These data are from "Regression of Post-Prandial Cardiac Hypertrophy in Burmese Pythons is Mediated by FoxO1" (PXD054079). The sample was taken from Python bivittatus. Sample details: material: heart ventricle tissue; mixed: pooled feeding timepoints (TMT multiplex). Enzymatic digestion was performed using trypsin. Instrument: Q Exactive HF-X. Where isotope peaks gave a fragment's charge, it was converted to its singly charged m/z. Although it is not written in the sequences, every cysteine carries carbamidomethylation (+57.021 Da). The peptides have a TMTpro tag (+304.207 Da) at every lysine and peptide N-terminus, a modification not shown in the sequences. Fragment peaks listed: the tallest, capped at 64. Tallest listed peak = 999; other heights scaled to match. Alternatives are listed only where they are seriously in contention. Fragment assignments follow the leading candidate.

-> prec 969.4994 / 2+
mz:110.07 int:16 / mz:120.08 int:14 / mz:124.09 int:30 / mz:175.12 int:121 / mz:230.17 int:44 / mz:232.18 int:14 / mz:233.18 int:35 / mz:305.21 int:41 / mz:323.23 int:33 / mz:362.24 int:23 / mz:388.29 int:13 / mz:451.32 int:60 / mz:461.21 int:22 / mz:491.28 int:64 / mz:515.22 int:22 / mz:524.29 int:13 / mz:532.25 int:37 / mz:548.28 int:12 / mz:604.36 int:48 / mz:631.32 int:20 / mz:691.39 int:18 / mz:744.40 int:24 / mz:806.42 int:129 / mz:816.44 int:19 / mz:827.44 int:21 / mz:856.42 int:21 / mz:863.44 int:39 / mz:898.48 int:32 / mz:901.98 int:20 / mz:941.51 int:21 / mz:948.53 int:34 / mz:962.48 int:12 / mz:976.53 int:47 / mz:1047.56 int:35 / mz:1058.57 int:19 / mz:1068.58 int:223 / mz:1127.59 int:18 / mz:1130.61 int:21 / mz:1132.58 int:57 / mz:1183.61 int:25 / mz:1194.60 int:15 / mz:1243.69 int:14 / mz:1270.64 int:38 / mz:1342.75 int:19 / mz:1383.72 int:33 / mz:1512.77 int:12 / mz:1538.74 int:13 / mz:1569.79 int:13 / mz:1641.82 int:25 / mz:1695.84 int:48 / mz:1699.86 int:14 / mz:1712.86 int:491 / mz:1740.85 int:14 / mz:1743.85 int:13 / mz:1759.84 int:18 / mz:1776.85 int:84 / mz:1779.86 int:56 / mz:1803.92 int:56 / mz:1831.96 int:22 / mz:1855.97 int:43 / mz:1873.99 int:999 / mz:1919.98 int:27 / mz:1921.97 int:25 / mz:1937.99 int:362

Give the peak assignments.
y1+ +R = 175.12, y4+ +GND = 461.21, y5+ +A = 532.25, y6+ +V = 631.32, y7+ +L = 744.40, y9+ +AM(+15.99) = 962.48, y11+ +GI = 1132.58, b1+ +G = 362.24, b2+ +E = 491.28, b3+ +L = 604.36, b4+ +S = 691.39, b5+ +D = 806.42, b6+ +G = 863.44, b7+ +I = 976.53, b8+ +A = 1047.56, b9+ +M(+15.99) = 1194.60, y5-NH3+ = 515.22, y8-CH4SO+ = 827.44, y9-CH4SO+ = 898.48, y11-CH4SO+ = 1068.58, y12-CH4SO+ = 1183.61, y13-CH4SO+ = 1270.64, y14-CH4SO+ = 1383.72, y15-CH4SO+ = 1512.77, b9-CH4SO+ = 1130.61, b10-CH4SO+ = 1243.69, b11-CH4SO+ = 1342.75, a7+ = 948.53, precursor+ = 1937.99, intact tag = 305.21

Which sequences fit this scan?
GELSDGIAM(+15.99)LVAGNDR (very strong, 99%)

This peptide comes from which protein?
Tripartite motif-containing protein 54 (TRIM54, A0A9F2KTL2), residues 172 to 187.

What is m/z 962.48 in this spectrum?
The ion y9+ gives the peak at m/z 962.48; it corresponds to the last 9 residues (AMLVAGNDR), charge 1+.

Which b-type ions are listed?
b1, b2, b3, b4, b5, b6, b7, b8 and b9.

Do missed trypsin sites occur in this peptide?
Count: 0.